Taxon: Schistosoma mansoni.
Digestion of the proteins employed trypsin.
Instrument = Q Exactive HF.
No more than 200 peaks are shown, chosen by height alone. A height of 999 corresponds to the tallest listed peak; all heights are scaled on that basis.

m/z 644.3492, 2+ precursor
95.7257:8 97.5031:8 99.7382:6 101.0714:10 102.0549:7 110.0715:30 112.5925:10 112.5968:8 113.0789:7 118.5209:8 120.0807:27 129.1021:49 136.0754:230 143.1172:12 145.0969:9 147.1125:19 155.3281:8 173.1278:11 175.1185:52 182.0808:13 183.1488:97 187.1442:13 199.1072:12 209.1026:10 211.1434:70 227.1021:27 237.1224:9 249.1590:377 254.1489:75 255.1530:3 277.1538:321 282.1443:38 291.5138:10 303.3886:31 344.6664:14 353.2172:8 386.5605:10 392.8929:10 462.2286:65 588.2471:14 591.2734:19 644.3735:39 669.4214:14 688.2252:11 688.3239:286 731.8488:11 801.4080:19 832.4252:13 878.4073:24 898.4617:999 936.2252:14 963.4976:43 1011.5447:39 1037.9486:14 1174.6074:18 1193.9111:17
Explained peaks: 175.12 y1 | 462.23 y4 | 591.27 y5 | 688.32 y6 | 344.67 y6++ | 801.41 y7 | 898.46 y8 | 1011.54 y9 | 1174.61 y10 | 277.15 b2 | 249.16 a2 | 183.15 IP-CO internal | 199.11 PE-CO internal | 211.14 IP internal | 227.10 PE internal | 102.05 Imm-E | 136.08 Imm-Y
Plausible peptides:
  IYIPLPETGER, probability 99%
Modifications: none
Elemental formula: C59H94N14O18
Monoisotopic mass: 1286.6871 Da
Matched intensity: 80%
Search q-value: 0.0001
Organism: Schistosoma mansoni
Order not shown by the fragments: T8-E10